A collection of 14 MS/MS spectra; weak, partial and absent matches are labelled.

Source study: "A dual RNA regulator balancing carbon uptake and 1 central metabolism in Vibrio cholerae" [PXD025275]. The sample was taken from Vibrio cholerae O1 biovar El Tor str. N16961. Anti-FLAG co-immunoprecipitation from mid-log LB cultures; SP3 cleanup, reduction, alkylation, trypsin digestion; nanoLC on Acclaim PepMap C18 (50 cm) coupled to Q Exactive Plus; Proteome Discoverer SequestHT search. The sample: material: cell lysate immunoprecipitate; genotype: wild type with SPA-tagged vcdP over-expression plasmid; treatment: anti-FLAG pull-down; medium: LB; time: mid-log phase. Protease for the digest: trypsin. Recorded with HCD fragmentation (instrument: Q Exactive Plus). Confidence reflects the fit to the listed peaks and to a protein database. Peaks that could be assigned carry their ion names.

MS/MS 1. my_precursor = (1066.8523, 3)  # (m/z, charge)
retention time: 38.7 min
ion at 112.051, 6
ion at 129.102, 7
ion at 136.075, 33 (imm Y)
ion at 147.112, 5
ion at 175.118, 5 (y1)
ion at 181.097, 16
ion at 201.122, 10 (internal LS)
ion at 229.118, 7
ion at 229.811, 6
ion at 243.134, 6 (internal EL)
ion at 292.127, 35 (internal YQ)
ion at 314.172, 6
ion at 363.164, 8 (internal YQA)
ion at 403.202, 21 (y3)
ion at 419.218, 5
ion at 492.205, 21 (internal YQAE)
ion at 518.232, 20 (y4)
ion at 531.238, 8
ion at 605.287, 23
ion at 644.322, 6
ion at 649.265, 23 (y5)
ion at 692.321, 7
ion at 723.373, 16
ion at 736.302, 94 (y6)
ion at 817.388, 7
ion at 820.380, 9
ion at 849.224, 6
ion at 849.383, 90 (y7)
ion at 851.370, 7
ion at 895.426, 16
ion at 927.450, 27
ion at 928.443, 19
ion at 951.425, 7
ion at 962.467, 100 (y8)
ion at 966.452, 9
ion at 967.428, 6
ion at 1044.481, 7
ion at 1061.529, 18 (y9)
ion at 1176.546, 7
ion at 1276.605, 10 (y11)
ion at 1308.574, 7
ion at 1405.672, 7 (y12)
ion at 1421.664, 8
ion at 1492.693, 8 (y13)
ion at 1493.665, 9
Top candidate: TALYQAELSQMQTQISETNVILSMDNNR (good, 90%)
Elemental formula: C133H220N38O49S2; Monoisotopic mass: 3197.5333 Da; Error: +0.6 ppm; Matched intensity: 65%; Order not fixed by the main ion series: T1-I15, T18-N19

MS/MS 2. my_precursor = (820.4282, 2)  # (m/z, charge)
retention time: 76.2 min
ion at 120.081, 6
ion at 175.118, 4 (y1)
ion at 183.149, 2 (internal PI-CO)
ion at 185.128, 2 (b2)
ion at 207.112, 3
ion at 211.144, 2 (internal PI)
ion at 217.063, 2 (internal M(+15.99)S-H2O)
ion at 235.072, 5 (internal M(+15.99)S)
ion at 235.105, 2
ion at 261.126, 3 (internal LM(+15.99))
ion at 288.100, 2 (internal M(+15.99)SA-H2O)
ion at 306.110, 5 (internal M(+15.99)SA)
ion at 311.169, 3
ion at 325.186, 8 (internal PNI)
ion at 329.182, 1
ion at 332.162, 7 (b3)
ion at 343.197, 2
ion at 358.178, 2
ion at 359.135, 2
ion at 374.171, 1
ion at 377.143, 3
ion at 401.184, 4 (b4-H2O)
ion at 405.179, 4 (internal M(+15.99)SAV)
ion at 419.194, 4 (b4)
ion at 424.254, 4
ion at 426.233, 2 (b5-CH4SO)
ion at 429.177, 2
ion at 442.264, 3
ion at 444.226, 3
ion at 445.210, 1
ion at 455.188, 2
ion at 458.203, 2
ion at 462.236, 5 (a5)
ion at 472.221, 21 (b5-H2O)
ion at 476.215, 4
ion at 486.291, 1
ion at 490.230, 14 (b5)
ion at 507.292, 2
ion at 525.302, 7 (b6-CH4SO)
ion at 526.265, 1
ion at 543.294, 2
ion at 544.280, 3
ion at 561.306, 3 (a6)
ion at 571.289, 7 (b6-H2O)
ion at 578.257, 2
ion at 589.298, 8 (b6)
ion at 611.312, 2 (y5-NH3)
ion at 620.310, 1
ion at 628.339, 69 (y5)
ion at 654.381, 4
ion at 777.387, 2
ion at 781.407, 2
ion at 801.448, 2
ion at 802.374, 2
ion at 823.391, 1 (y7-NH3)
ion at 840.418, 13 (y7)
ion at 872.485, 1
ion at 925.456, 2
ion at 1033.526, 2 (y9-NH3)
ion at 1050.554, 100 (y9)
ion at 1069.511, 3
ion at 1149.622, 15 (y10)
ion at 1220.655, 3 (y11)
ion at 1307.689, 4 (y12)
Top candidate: ALM(+15.99)SAVPIPDPNIER as its M+1 isotope (firm, 99%)
Elemental formula: C71H119N19O23S; Monoisotopic mass: 1637.8447 Da; Matched intensity: 81%; Order not fixed by the main ion series: A1-L2, P7-I8, P9-D10, P11-E14

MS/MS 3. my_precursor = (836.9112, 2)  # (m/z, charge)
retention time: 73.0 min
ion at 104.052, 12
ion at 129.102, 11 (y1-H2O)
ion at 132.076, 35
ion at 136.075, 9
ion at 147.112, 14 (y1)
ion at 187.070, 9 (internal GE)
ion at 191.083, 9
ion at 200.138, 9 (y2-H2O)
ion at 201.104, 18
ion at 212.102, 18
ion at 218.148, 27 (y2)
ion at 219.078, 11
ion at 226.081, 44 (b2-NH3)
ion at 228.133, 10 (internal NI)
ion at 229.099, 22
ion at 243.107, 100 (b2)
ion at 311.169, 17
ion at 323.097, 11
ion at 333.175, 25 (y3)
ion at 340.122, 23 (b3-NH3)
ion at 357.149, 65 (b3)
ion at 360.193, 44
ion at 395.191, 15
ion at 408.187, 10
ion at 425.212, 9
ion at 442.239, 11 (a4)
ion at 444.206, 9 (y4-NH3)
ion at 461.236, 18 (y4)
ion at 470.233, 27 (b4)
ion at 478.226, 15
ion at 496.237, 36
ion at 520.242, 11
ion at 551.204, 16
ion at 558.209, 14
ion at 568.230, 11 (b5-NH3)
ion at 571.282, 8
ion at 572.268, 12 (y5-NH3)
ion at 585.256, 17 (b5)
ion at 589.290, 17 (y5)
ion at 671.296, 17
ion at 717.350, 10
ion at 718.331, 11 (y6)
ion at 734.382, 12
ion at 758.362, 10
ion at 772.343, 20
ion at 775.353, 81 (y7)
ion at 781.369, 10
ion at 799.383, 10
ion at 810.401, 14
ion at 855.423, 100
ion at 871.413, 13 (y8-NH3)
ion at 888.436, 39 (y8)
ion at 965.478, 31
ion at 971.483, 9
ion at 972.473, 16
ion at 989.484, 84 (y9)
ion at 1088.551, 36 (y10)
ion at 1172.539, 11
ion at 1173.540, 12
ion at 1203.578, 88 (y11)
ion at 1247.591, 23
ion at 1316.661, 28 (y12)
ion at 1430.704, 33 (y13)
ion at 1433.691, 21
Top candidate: NQNIDVTLGEQQN(+0.98)AK (firm, 99%)
Elemental formula: C68H113N21O28; Monoisotopic mass: 1671.8064 Da; Error: +0.9 ppm; Matched intensity: 57%; Order not fixed by the main ion series: N1-Q2

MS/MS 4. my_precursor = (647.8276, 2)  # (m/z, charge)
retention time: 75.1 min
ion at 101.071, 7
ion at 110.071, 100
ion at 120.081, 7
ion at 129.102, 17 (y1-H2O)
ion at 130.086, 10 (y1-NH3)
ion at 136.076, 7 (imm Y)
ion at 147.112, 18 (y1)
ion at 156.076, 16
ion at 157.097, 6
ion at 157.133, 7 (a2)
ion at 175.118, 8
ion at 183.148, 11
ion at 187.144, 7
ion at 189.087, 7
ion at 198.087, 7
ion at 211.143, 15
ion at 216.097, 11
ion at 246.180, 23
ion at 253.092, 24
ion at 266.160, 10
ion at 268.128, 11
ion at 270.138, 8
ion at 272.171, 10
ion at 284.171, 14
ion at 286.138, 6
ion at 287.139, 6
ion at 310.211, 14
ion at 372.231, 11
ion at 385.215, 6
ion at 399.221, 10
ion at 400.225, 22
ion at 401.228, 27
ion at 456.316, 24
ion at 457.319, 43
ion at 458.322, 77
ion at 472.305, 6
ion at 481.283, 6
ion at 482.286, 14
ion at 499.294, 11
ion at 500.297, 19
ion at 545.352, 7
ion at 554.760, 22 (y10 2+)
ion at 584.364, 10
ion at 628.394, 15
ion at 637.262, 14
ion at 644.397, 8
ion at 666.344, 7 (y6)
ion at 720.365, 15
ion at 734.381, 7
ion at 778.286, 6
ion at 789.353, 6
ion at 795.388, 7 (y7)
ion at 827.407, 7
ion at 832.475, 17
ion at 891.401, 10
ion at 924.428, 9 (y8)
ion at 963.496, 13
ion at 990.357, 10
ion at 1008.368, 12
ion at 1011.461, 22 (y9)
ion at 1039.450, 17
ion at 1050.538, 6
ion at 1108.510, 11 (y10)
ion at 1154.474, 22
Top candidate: IAPSEEGYDIAK as its M+2 isotope (good, 90%)
Elemental formula: C57H89N13O21; Monoisotopic mass: 1291.6296 Da; Matched intensity: 14%; Order not fixed by the main ion series: I1-A2, G7-A11

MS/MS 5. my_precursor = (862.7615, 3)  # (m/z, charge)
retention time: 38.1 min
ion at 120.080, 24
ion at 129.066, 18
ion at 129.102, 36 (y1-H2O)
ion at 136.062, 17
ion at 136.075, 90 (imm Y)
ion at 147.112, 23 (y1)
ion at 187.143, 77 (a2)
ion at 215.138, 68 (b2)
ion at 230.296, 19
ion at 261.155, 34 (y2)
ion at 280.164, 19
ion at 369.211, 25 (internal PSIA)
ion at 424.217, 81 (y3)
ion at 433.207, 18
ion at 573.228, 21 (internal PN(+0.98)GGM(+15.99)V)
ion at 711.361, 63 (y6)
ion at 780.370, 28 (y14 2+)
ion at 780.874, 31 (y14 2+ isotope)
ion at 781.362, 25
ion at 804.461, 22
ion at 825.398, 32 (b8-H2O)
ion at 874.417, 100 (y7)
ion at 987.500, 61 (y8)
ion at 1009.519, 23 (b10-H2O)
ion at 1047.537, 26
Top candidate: TLLDESPSIAPN(+0.98)GGM(+15.99)VIYSSIYNK (good, 90%)
Elemental formula: C114H180N26O40S; Monoisotopic mass: 2585.2571 Da; Error: +2.2 ppm; Matched intensity: 81%; Order not fixed by the main ion series: T1-L2, L3-A10, P11-V16, S19-I21

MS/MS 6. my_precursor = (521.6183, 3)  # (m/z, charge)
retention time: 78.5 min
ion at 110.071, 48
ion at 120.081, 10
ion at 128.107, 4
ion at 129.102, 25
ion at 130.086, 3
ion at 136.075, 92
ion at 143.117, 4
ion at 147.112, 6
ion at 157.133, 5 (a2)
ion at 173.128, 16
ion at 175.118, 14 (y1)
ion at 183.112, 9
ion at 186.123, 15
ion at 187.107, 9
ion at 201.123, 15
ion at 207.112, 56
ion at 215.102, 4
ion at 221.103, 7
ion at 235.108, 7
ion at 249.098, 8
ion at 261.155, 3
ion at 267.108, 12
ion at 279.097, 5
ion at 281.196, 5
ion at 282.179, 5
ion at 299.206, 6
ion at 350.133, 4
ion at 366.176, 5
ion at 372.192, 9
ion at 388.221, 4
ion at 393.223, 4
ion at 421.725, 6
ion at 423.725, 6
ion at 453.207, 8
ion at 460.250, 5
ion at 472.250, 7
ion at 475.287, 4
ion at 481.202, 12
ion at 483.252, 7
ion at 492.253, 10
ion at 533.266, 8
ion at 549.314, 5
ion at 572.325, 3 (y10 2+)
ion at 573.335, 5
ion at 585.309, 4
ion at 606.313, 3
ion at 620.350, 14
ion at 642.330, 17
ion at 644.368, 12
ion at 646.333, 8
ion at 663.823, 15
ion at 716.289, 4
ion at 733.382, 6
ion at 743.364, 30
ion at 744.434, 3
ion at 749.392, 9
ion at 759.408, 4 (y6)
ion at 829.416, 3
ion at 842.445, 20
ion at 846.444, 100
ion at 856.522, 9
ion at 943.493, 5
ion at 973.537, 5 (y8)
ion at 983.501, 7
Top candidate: IASM(+15.99)GLTLLNDKNR as its M+1 isotope (tentative, 60%); another sequence or form (tentative, 40%)

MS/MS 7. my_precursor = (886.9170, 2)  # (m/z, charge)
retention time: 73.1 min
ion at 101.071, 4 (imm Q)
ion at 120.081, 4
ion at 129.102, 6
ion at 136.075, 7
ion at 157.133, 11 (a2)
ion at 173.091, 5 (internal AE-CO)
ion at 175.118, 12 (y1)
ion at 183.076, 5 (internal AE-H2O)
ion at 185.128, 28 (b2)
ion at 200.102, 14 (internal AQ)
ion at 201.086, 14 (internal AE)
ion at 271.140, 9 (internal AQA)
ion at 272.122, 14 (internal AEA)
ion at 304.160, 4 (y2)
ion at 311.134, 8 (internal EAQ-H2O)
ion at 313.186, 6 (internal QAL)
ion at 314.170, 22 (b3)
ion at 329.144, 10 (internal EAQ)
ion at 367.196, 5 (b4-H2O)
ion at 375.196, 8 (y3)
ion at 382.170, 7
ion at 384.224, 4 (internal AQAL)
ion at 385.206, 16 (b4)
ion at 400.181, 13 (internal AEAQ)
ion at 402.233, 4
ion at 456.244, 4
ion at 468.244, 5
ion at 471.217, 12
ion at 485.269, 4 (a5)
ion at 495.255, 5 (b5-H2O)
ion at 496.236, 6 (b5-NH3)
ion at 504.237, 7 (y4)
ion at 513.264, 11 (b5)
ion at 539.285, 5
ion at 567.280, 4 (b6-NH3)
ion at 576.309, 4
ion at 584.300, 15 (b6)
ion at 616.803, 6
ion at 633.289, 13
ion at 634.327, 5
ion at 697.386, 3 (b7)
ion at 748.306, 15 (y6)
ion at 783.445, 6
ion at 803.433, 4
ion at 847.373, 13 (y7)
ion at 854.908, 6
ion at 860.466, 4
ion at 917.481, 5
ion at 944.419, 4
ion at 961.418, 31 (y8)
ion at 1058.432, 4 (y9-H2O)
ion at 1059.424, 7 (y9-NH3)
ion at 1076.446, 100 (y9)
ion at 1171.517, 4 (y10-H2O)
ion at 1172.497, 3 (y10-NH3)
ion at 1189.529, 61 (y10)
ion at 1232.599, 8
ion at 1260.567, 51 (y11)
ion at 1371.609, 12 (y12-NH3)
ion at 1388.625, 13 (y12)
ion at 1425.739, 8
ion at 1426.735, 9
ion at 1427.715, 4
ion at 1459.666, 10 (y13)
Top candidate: IAEAQALN(+0.98)NVDEEAER (good, 95%)
Elemental formula: C72H117N21O31; Monoisotopic mass: 1771.8224 Da; Error: -1.7 ppm; Matched intensity: 81%; Order not fixed by the main ion series: I1-A2, D11-E12

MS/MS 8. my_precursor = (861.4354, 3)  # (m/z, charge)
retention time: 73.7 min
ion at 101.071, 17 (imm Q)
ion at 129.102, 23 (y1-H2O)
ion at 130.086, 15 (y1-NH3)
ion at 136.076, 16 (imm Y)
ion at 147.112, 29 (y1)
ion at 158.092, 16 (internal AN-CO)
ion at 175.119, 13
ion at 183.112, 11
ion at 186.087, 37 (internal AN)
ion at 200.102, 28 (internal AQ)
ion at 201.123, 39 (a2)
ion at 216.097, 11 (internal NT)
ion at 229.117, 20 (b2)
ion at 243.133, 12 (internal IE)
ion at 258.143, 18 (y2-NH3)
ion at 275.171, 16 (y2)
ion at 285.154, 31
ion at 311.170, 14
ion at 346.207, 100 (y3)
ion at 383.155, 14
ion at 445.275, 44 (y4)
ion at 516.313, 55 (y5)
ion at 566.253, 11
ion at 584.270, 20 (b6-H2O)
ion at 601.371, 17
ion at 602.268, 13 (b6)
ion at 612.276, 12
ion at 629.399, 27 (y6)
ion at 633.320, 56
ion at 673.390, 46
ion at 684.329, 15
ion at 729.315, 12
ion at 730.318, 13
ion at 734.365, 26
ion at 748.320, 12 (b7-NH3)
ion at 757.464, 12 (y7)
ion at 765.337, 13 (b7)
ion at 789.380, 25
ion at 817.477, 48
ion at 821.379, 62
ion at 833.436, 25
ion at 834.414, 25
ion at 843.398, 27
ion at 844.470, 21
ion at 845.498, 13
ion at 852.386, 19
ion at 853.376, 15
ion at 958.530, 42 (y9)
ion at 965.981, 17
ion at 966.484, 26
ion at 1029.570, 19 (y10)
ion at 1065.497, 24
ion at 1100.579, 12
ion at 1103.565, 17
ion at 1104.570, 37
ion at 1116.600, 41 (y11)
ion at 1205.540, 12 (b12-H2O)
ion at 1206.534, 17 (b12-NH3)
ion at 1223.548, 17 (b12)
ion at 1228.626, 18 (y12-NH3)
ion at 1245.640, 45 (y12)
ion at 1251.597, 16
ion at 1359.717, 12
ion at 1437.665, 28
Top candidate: EVASNTYSTAQAIESANSQIAVAQK as its M+1 isotope (firm, 99%)
Elemental formula: C108H177N31O42; Monoisotopic mass: 2580.2667 Da; Matched intensity: 51%; Order not fixed by the main ion series: E1-V2, A3-T6, S8-A12, N17-S18

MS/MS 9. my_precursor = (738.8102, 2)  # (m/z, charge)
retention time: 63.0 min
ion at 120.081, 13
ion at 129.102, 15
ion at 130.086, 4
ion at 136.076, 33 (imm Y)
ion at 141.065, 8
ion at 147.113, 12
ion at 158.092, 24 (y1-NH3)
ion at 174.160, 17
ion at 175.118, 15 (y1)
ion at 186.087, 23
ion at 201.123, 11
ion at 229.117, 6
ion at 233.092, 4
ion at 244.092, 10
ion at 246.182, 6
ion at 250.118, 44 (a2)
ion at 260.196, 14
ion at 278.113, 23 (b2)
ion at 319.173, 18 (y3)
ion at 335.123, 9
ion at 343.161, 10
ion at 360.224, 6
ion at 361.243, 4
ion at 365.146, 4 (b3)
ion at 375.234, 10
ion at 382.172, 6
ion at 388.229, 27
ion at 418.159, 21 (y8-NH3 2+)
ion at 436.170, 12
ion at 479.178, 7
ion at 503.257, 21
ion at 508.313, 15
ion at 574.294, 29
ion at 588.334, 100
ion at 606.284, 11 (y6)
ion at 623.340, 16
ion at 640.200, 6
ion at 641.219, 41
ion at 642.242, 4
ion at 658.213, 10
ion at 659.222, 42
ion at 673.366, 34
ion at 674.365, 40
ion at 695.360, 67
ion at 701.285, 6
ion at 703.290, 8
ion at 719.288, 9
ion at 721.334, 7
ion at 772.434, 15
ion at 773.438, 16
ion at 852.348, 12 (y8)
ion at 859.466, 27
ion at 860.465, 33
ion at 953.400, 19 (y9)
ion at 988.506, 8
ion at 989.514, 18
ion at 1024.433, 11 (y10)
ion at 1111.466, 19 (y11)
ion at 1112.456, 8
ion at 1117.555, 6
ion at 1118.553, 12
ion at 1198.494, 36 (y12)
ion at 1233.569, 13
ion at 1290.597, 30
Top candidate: NYSSATDMATDGSR as its M+1 isotope (firm, 99%)
Elemental formula: C57H90N18O26S; Monoisotopic mass: 1474.5994 Da; Matched intensity: 25%; Order not fixed by the main ion series: N1-Y2, D7-M8, A9-D11, G12-S13

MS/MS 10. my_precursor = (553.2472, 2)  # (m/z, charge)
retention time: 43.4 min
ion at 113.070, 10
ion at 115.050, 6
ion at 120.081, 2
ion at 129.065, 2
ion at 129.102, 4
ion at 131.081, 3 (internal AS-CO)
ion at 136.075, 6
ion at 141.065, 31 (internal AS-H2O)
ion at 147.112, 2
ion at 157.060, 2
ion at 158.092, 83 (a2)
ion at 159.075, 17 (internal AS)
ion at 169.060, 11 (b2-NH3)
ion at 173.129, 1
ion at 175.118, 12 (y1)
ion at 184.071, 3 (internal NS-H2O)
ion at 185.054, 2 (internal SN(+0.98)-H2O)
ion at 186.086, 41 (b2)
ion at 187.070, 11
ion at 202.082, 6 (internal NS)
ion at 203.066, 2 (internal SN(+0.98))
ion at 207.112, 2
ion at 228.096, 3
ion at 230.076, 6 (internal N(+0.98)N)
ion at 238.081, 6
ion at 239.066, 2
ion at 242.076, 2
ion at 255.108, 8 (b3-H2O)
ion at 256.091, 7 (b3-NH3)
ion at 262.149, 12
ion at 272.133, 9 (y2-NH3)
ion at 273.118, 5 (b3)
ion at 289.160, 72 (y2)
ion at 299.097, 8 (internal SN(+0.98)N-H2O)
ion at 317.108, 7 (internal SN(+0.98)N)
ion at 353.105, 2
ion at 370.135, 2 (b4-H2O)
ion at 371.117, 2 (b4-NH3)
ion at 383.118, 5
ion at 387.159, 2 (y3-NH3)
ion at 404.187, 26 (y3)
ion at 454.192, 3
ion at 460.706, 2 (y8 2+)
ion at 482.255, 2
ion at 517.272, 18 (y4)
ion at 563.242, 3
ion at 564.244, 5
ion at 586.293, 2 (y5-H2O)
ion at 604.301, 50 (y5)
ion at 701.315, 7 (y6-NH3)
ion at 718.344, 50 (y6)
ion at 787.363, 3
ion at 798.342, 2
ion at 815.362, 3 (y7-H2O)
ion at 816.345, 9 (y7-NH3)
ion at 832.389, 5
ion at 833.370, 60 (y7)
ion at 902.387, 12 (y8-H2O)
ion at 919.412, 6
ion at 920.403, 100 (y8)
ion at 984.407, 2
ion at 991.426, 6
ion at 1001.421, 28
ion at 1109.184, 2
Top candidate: NASN(+0.98)NSLDNR (firm, 99%)
Elemental formula: C41H68N16O20; Monoisotopic mass: 1104.4796 Da; Error: +0.2 ppm; Matched intensity: 82%; Order not fixed by the main ion series: N1-A2

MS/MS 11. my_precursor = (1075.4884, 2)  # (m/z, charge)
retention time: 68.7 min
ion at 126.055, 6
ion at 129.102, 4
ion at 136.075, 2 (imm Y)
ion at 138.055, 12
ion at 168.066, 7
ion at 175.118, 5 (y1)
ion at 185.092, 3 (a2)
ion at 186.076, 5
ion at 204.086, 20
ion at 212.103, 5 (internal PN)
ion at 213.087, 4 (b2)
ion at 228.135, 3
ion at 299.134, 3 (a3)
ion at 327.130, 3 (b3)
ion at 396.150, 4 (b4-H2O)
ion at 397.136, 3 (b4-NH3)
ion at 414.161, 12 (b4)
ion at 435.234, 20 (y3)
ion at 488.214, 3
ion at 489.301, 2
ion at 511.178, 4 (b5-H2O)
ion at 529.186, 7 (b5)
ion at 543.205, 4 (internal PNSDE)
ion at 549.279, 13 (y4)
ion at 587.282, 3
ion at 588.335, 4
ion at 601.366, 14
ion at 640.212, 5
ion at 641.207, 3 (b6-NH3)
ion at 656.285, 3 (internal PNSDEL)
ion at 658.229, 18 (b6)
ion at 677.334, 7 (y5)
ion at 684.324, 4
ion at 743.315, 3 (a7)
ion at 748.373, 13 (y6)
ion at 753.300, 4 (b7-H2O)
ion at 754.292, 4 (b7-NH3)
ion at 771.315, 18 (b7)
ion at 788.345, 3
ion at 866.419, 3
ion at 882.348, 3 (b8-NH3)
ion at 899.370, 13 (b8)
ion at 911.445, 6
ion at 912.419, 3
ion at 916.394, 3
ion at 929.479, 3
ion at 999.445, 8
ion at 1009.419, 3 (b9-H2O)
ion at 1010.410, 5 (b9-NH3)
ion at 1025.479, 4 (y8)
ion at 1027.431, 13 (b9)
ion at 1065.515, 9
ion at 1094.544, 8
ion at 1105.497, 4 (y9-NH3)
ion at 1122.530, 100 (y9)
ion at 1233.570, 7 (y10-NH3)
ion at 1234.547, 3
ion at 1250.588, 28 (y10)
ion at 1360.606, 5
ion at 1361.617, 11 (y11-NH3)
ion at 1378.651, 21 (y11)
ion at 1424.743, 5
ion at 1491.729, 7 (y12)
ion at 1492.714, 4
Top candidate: DPNSDELQQPNYAQNPYR as its M+1 isotope (firm, 99%)
Elemental formula: C91H133N27O34; Monoisotopic mass: 2147.9508 Da; Matched intensity: 71%; Order not fixed by the main ion series: D1-P2, N11-Y12, P16-Y17

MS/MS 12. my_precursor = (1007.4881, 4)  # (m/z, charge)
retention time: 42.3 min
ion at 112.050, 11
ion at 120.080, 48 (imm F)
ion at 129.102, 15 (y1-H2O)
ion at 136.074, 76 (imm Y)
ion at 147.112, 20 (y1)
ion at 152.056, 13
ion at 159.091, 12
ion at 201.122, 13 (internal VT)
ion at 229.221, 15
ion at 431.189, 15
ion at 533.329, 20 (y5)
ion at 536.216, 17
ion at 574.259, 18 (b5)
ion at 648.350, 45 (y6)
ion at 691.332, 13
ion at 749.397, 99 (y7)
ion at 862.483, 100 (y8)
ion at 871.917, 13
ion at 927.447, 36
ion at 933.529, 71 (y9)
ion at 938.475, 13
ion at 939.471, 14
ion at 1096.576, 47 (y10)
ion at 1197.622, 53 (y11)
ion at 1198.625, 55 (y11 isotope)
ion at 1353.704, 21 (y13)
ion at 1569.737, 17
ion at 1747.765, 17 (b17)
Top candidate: GKEMQPEGGASNDDFIAPSYTFIDTGVTYALTDTATIK as its M+2 isotope (fair, 70%); GKEMQPEGGASNDDFIAPSYTFIDTGVTYALTDTATLK as its M+2 isotope (speculative, 15%)

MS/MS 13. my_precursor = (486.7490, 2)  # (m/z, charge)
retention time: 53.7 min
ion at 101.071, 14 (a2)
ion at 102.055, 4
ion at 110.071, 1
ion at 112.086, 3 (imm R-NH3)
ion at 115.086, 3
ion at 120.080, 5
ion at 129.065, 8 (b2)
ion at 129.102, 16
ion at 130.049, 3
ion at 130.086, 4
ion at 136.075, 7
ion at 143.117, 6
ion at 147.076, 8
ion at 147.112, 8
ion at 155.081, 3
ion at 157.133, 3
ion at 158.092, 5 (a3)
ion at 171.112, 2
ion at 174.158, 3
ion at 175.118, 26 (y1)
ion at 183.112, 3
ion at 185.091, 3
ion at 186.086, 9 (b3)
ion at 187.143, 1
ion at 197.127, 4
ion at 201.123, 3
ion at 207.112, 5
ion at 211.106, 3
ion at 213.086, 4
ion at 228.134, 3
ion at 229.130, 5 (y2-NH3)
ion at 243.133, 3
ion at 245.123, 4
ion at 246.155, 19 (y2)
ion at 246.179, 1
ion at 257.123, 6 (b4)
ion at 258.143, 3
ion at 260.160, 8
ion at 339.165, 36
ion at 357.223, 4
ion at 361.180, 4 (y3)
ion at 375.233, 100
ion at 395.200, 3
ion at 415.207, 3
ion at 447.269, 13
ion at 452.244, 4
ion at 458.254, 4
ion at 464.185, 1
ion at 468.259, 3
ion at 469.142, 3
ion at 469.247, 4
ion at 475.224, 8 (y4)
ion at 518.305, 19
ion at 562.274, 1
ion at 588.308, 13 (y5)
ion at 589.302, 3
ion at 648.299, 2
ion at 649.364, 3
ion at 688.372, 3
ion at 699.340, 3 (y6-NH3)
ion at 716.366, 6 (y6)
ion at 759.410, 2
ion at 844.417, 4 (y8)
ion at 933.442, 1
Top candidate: GAGAQLNN(+0.98)AR (firm, 98%)
Elemental formula: C38H65N15O15; Monoisotopic mass: 971.4785 Da; Error: +5.1 ppm; Matched intensity: 29%; Order not fixed by the main ion series: G1-A2

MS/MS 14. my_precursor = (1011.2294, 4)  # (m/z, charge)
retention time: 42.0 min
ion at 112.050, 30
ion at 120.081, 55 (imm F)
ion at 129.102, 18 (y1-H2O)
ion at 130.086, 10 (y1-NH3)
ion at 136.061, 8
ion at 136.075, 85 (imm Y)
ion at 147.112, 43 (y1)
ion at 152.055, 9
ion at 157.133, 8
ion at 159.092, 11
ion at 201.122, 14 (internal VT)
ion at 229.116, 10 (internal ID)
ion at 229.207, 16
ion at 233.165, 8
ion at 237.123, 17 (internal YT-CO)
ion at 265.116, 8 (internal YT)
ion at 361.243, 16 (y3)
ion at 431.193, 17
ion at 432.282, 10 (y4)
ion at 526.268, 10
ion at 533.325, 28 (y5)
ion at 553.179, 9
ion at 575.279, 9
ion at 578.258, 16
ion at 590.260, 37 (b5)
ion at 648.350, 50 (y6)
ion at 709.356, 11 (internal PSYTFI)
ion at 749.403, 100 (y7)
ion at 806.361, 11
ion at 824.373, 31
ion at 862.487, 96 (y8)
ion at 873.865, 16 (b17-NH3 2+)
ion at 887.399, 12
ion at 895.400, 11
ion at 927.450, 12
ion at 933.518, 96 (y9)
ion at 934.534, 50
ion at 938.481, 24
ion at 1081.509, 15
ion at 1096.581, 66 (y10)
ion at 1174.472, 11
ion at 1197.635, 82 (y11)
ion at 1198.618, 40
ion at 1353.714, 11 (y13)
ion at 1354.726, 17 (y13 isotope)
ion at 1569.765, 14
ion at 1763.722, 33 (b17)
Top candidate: GKEM(+15.99)QPEGGASNDDFIAPSYTFIDTGVTYALTDTATIK as its M+1 isotope (fair, 70%); GKEM(+15.99)QPEGGASNDDFIAPSYTFIDTGVTYALTDTATLK as its M+1 isotope (speculative, 15%); another sequence or form (speculative, 15%)